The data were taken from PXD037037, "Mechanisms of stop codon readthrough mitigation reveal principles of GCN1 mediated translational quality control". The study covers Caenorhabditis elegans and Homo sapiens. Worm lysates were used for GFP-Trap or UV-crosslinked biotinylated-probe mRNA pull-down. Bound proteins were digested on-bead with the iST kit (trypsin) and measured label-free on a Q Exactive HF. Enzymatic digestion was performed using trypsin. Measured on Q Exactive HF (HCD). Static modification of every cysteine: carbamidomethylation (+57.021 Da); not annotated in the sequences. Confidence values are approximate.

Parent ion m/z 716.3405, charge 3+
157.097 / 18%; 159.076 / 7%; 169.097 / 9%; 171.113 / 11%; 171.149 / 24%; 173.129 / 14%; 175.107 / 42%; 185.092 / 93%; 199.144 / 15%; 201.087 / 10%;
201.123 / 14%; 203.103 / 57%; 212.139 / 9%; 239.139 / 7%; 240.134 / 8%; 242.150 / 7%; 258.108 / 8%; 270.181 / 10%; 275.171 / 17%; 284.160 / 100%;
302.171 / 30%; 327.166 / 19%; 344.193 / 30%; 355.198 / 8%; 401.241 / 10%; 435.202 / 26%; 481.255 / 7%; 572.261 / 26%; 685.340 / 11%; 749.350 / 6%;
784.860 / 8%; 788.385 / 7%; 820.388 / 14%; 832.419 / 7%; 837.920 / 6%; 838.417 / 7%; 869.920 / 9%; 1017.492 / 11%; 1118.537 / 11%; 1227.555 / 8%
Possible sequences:
  TTVVAAEGM[+31.9898]HTGQFIHCGAK (confidence 80%)
  other (confidence 20%)
Measured neutral mass: 2146.000 Da
Peak annotations:
159.076  int TG
171.113  int VA
171.149  int VV-CO
175.107  a2
185.092  b2-H2O
199.144  int VV
201.087  int AE
201.123  y2-NH3
203.103  b2
242.150  int VAA
258.108  int AEG
270.181  int VVA
275.171  y3
284.160  b3-H2O
302.171  b3
401.241  b4
435.202  y4
572.261  y5
685.340  y6
832.419  y7
1017.492  y9
1118.537  y10